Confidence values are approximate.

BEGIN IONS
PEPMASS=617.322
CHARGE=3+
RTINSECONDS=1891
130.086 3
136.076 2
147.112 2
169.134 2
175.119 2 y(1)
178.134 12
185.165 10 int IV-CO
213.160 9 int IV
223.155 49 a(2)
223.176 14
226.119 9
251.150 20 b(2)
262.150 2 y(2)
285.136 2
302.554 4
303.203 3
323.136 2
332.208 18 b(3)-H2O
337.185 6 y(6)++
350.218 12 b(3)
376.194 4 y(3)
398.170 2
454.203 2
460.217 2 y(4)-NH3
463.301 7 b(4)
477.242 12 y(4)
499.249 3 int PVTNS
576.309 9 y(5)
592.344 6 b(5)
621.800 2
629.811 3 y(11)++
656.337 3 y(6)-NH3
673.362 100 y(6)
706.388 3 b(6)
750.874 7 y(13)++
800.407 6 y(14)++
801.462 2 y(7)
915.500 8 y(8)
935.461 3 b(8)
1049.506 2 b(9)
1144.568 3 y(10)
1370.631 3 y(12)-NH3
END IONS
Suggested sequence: HIVLENNDNKPVTNSR 99%
Chemical formula: C77H128N26O27 | Monoisotopic mass: 1848.9442 Da | Matched intensity: 83% | Backbone bonds with an ion: 13 of 15 | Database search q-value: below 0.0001 | Order taken from the database: H1-I2, N7-D8

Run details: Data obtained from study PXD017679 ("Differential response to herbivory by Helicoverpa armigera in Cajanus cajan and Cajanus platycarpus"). Source species: Cajanus cajan. Leaf proteomes of pod borer susceptible Cajanus cajan and resistant wild relative Cajanus platycarpus are compared after Helicoverpa armigera herbivory. The design likely includes control and herbivore-fed leaves at time points such as 96 h. Sample details: material: leaf. Protein digestion was performed with trypsin. The data come from Q Exactive HF.